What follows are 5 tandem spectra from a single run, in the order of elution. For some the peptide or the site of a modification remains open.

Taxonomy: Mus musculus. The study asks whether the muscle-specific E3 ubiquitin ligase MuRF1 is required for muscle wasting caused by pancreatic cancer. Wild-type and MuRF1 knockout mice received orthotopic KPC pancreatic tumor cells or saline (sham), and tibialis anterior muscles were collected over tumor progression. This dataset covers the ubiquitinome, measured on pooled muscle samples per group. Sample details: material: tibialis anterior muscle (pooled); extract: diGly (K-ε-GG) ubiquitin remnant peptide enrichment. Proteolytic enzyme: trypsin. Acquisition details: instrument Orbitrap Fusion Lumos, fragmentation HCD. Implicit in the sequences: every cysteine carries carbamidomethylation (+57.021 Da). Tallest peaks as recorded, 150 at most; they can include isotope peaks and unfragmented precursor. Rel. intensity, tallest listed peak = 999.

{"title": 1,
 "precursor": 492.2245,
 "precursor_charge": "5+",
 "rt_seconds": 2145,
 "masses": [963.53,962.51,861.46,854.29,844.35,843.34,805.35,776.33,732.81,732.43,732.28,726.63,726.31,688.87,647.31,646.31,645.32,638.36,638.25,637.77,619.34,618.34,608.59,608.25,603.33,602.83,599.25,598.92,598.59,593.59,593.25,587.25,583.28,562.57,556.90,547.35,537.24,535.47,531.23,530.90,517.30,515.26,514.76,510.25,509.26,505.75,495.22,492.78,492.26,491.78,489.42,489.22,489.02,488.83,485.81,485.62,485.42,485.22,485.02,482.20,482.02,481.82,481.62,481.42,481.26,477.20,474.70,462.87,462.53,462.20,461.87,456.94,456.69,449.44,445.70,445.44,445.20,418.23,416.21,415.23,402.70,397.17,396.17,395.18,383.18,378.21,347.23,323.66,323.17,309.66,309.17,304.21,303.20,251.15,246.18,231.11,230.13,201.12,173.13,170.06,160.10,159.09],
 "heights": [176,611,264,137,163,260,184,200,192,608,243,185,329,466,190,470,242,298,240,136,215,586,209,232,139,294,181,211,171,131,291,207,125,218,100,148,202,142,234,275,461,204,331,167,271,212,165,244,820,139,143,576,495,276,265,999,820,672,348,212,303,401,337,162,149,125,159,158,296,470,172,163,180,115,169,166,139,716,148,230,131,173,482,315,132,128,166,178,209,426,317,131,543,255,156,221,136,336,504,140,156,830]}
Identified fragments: 159.09 is immonium W, 418.23 is y4, 618.34 is y6, 489.22 is parent-NH3^5+ 13C2, 303.20 is y3, 489.02 is parent-NH3^5+ 13C, 396.17 is b3-NH3, 646.31 is b5-NH3, 517.30 is y5, 514.76 is y10^2+, 395.18 is b3-H2O, 488.83 is parent-NH3^5+, 509.26 is b4-NH3, 843.34 is b15-NH3^2+, 645.32 is b5-H2O, 638.25 is b11-NH3^2+, 619.34 is y6 13C, 505.75 is y10-H2O^2+, 598.92 is y17^3+, 323.17 is b5-H2O^2+, 515.26 is y10^2+ 13C, 776.33 is y15^2+, 732.81 is y14^2+, 647.31 is b5-NH3 13C, 323.66 is b5-NH3^2+, 160.10 is immonium W 13C, 246.18 is y2, 416.21 is b6-H2O^2+, 489.42 is parent-NH3^5+ 13C3, 445.20 is b7-NH3^2+, 637.77 is b11-H2O^2+, 304.21 is y3 13C, 378.21 is y7^2+, 583.28 is y11^2+, 477.20 is b12^3+
Best match: QFHLHWGSSD[Dehydrated]DHGSEHTVDGVK
Probability: 30%
Close rivals: QFHLHWGSSDD[Dehydrated]HGSEHTVDGVK, 30%; QFHLHWGSS[Dehydrated]DDHGSEHTVDGVK, 15%; QFHLHWGS[Dehydrated]SDDHGSEHTVDGVK, 10%

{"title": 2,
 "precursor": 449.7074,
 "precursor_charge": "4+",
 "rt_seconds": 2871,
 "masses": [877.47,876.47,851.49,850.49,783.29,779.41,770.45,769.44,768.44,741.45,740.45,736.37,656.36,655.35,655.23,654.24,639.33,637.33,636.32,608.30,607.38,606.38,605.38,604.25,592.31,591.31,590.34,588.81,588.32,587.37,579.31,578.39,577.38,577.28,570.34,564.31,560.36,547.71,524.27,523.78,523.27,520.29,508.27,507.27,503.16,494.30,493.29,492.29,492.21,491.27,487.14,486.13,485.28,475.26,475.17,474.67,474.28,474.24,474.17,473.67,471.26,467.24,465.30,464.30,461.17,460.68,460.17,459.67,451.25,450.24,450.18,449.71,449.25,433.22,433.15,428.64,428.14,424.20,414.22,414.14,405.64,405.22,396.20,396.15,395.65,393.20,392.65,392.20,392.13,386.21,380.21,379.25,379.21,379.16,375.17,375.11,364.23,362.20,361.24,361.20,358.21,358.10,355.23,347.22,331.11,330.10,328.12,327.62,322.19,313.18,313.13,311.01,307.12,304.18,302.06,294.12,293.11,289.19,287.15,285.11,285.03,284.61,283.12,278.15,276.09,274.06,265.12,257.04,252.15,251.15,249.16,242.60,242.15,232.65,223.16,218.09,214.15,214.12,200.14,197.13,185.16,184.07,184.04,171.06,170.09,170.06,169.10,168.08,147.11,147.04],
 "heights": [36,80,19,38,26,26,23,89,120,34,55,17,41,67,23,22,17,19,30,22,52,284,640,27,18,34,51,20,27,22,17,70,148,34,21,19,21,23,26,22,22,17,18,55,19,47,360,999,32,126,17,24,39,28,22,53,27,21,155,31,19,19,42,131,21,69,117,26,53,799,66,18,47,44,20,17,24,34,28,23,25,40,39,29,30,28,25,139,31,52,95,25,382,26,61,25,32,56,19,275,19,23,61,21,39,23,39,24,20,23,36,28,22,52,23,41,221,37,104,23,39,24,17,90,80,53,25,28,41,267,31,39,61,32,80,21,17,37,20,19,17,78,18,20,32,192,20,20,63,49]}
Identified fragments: 392.20 is y3, 491.27 is y4, 287.15 is b2-NH3, 278.15 is y2, 147.11 is y1, 375.17 is y3-NH3, 304.18 is b2, 590.34 is y5, 850.49 is y7, 473.67 is b6^2+, 393.20 is y3 13C, 486.13 is b3, 474.24 is y4-NH3, 851.49 is y7 13C, 449.71 is parent^4+
Best match: FREWHHFLVVNMK with an iron(III) ion in place of three protons (+52.911 Da); the site is not settled
Probability: 40%

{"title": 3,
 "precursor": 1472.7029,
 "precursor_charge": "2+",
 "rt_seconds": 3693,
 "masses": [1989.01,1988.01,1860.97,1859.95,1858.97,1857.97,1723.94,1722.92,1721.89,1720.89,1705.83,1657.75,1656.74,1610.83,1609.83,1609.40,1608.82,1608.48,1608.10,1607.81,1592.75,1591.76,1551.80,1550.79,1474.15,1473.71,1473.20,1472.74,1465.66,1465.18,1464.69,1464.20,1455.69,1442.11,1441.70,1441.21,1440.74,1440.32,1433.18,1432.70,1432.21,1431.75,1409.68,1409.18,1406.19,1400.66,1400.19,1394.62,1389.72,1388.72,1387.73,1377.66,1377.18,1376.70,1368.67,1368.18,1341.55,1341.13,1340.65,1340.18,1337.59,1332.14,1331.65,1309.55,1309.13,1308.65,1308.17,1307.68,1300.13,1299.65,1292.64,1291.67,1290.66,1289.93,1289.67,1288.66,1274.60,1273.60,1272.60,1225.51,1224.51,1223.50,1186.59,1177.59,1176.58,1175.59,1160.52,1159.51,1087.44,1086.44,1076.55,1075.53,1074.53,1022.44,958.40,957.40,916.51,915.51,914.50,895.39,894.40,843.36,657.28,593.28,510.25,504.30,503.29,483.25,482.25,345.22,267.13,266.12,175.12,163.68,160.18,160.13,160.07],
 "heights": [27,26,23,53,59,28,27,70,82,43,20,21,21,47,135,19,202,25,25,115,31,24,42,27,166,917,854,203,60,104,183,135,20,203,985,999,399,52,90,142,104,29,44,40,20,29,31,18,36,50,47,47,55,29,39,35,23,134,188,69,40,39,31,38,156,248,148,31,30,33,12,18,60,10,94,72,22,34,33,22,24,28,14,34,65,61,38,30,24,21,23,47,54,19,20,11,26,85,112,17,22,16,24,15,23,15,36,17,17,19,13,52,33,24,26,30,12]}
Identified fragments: none
Best match: none found

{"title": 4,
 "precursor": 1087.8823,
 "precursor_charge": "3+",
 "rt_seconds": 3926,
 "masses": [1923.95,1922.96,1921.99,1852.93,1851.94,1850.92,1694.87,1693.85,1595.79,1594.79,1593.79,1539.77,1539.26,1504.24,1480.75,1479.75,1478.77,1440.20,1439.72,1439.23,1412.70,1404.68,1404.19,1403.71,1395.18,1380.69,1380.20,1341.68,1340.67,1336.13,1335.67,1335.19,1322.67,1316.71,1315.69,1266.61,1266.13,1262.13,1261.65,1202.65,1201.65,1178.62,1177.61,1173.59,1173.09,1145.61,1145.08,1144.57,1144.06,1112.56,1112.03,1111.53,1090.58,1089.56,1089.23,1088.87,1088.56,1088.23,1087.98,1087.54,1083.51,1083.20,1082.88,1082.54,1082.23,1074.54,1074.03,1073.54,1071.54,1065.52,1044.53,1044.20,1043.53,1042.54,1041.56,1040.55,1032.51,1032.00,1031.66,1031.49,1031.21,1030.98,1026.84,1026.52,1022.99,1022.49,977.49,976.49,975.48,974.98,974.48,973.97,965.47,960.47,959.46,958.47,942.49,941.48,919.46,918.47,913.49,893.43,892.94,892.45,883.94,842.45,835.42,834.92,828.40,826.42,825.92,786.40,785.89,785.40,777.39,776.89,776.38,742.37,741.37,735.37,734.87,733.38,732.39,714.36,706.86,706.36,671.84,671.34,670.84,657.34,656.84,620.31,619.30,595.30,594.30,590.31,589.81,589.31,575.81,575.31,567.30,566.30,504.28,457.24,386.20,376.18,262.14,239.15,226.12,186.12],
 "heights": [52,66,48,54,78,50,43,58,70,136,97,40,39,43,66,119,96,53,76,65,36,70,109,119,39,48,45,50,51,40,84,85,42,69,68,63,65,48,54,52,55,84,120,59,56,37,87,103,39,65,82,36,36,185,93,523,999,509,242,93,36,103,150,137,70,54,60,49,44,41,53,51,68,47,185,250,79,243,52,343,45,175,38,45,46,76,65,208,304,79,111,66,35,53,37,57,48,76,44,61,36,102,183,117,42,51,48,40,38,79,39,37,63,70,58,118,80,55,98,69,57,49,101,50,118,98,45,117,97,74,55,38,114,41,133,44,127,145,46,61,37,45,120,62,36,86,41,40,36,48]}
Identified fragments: 1031.49 is b19^2+ 13C, 975.48 is y7, 1040.55 is b10, 1032.00 is b19^2+ 13C2, 1041.56 is b10 13C, 1030.98 is b19^2+, 589.31 is b11^2+, 1594.79 is y12 13C, 594.30 is b6, 589.81 is b11^2+ 13C, 504.28 is y3, 1177.61 is b11, 776.89 is b15-NH3^2+, 706.86 is b13^2+ 13C, 671.34 is b12^2+ 13C, 892.45 is b17^2+, 619.30 is y4, 974.48 is b18^2+ 13C, 1144.57 is b21^2+ 13C, 732.39 is y5, 706.36 is b13^2+, 741.37 is b7, 1593.79 is y12, 670.84 is b12^2+, 1478.77 is y11, 1145.08 is b21^2+ 13C2, 1178.62 is b11 13C, 1112.03 is y18^2+ 13C, 776.38 is b15-H2O^2+, 1032.51 is b19^2+ 13C3, 826.42 is b16-NH3^2+, 974.98 is b18^2+ 13C2, 1851.94 is y15 13C, 941.48 is b9, 1022.49 is b19-NH3^2+, 1595.79 is y12 13C2, 785.40 is b15^2+, 1316.71 is y10 13C, 735.37 is b14^2+ 13C, 1315.69 is y10, 973.97 is b18^2+, 457.24 is b5, 918.47 is y6, 777.39 is b15-NH3^2+ 13C, 958.47 is y7-NH3, 734.87 is b14^2+, 1201.65 is y9, 742.37 is b7 13C, 1852.93 is y15 13C2, 1202.65 is y9 13C, 1340.67 is b12, 1850.92 is y15, 733.38 is y5 13C, 186.12 is b2, 942.49 is b9 13C, 835.42 is b16^2+ 13C, 1022.99 is b19-NH3^2+ 13C, 566.30 is a6, 671.84 is b12^2+ 13C2, 1071.54 is y8-NH3, 590.31 is b11^2+ 13C2, 919.46 is y6 13C, 883.94 is b17-NH3^2+, 1322.67 is b12-H2O, 262.14 is y2, 595.30 is b6 13C, 834.92 is b16^2+, 239.15 is b3-H2O, 1144.06 is b21^2+, 825.92 is b16-H2O^2+, 620.31 is y4 13C, 828.40 is b8, 913.49 is a9, 386.20 is b4, 1111.53 is y18^2+
Best match: GKAEAHFSLVHYAGTVDYNIIGWLDK[GG]N[Deamidated]K
Probability: 90%
Modified residues: a diglycine remnant of ubiquitin on K26 and deamidation on N27
Chemical formula: C149H221N39O44

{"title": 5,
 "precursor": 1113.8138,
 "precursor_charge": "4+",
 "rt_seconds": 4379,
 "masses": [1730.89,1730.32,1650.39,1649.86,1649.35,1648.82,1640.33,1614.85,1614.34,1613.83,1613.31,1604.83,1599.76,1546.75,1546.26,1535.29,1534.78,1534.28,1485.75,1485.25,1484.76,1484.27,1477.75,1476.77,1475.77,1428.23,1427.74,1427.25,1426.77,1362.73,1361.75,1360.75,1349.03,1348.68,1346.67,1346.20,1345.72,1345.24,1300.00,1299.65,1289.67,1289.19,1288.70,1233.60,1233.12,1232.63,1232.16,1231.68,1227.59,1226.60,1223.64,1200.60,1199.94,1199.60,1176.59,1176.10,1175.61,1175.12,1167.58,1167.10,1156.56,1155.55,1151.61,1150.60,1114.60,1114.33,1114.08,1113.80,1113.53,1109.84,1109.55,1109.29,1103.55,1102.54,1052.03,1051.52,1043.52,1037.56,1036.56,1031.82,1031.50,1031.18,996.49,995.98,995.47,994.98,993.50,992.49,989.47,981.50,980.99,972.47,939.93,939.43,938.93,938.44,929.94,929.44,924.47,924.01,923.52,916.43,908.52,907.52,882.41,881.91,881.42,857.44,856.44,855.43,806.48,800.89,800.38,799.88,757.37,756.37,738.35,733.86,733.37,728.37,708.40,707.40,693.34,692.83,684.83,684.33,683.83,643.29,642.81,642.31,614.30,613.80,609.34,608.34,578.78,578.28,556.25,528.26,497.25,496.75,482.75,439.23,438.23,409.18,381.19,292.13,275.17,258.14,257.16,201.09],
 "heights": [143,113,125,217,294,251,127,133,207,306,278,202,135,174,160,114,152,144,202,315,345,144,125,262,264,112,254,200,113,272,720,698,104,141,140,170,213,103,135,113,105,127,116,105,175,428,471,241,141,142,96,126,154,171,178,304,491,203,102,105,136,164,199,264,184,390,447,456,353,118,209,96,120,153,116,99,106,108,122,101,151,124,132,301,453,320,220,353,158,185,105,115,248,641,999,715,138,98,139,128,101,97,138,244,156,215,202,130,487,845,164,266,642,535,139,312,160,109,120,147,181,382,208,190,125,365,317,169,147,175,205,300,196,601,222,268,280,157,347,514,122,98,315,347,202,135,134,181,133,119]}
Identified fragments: 1361.75 is y12 13C, 1360.75 is y12, 608.34 is y5, 1113.80 is parent^4+, 707.40 is y6, 409.18 is b4, 438.23 is y3, 756.37 is b7, 556.25 is b5, 1475.77 is y13, 1150.60 is y10, 1476.77 is y13 13C, 907.52 is y8, 1109.55 is parent-NH3^4+, 1175.12 is y20^2+, 381.19 is a4, 1151.61 is y10 13C, 609.34 is y5 13C, 708.40 is y6 13C, 258.14 is y2-NH3, 643.29 is b6, 806.48 is y7, 738.35 is b7-H2O, 528.26 is a5, 1031.50 is b27^3+, 728.37 is a7, 1348.68 is y35^3+, 757.37 is b7 13C, 908.52 is y8 13C, 292.13 is int YAG, 275.17 is y2, 257.16 is y2-H2O, 1036.56 is y9, 201.09 is b2, 1299.65 is y34^3+, 1043.52 is b19-H2O^2+, 923.52 is y16^2+, 439.23 is y3 13C, 1109.29 is parent-H2O^4+
Best match: AEAHFSLIHYAGTVDYNITGW[Dioxidation]LDKNKDPLNETVVGLYQK
Probability: 30%